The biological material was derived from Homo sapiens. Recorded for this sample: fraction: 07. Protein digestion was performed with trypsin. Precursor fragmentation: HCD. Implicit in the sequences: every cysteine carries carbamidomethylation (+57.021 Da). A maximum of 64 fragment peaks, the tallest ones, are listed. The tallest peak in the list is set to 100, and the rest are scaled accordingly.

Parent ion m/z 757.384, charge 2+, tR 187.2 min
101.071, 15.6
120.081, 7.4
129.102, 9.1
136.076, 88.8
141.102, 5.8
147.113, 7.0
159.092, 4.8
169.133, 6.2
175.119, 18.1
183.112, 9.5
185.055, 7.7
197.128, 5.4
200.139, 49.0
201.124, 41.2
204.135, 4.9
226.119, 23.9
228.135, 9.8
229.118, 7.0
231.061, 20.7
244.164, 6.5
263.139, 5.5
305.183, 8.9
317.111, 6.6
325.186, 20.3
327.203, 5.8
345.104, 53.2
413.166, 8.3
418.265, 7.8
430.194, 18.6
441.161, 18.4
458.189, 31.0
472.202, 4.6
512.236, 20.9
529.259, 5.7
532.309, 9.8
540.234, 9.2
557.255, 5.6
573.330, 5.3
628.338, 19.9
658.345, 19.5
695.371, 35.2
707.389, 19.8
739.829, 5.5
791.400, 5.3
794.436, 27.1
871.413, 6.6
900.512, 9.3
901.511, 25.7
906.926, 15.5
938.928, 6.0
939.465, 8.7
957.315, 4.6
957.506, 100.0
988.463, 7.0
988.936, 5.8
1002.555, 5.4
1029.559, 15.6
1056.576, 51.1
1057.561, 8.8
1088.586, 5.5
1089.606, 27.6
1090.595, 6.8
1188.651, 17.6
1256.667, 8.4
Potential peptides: {"N(+0.98)DNLVYVYNLGTK": "fairly high, 95%"}
PTMs: deamidation on N1; Explained intensity: 55%; Cleavages seen: 10 of 12; Source protein: Laminin subunit alpha-4 (LAMA4, Q16363); Precursor neutral mass: 1512.753 Da; Order not shown by the fragments: N1-D2, G11-T12
Annotation:
957.506 y8
136.076 immonium Y
345.104 b3
1056.576 y9
200.139 int NL-CO
695.371 y6
458.189 b4
794.436 y7
231.061 b2
430.194 a4
441.161 b4-NH3
532.309 y5
228.135 int NL
540.234 b5-NH3
129.102 y1-H2O
305.183 y3
418.265 y4
147.113 y1
317.111 a3
327.203 int NLV
529.259 a5
557.255 b5
263.139 int VY